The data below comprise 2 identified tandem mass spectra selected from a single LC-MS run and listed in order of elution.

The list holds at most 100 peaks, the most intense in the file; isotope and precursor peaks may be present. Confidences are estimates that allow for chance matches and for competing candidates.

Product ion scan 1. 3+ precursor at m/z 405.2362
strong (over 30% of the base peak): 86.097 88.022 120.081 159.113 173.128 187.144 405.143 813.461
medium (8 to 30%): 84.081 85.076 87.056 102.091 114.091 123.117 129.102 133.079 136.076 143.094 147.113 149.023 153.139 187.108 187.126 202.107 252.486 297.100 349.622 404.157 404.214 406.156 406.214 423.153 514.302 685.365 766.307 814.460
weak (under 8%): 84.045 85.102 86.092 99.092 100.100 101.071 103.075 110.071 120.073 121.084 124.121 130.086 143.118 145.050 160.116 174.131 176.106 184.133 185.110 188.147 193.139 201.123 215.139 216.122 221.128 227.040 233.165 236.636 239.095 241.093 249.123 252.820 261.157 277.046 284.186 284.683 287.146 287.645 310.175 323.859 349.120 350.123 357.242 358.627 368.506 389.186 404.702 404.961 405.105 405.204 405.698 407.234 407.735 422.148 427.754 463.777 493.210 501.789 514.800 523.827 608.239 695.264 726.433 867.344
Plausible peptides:
  SVTISFRIYK - 0.90
Mass error: +0.1 ppm; Share of listed intensity explained: 36%; Residues the ladder does not order: S1-V2, F6-I8
Fragment ions: a2 = 159.113 | Imm-F = 120.081 | y6 = 813.461 | Imm-L/I = 86.097 | y6+i = 814.460 | y1-H2O = 129.102 | b2 = 187.108 | y8(2+) = 514.302 | Imm-K-NH3 = 84.081 | y1 = 147.113 | Imm-Y = 136.076 | y1-NH3 = 130.086 | a2+i = 160.116 | Imm-F+i = 121.084 | y2 = 310.175 | y6(2+) = 407.234 | y7(2+) = 463.777 | y8(2+)+i = 514.800 | y5 = 726.433

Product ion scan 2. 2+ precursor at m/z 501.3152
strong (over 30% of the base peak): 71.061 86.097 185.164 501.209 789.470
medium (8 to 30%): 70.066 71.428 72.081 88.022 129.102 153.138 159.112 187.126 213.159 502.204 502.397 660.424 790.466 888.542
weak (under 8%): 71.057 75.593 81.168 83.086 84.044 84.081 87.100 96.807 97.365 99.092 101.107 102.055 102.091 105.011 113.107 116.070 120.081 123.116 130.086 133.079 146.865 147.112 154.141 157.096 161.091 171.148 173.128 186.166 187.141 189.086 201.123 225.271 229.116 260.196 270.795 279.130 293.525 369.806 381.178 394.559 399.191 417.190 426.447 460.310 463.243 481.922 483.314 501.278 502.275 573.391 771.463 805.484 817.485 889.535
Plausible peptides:
  IVESLSLLK - 0.98
Mass error: -1.0 ppm; Share of listed intensity explained: 51%; Residues the ladder does not order: S6-L7
Fragment ions: Imm-L/I = 86.097 | a2 = 185.164 | y7 = 789.470 | Imm-V = 72.081 | b2 = 213.159 | y1-H2O = 129.102 | y8 = 888.542 | y6 = 660.424 | y7+i = 790.466 | y2 = 260.196 | Imm-K-NH3 = 84.081 | Imm-L/I+i = 87.100 | VE internal = 229.116 | y4 = 460.310 | Imm-E = 102.055 | Imm-E-H2O = 84.044 | a2+i = 186.166 | SL internal = 201.123 | SL-CO internal = 173.128 | y1 = 147.112 | y5 = 573.391 | y7-H2O = 771.463 | y1-NH3 = 130.086 | Imm-K = 101.107

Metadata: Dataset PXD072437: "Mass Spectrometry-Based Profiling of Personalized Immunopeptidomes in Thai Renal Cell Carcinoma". The biological material was derived from Homo sapiens. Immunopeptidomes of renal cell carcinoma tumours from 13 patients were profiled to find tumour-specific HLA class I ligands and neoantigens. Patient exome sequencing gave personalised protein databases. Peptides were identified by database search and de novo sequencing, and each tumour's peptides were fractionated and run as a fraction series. Sample details: material: kidney tumour tissue; clinical group: renal cell carcinoma; extract: HLA class I immunopeptides (W6/32 immunoprecipitation); fraction: 5. No digest: the peptides were measured without adding a protease. Recorded on Q Exactive HF.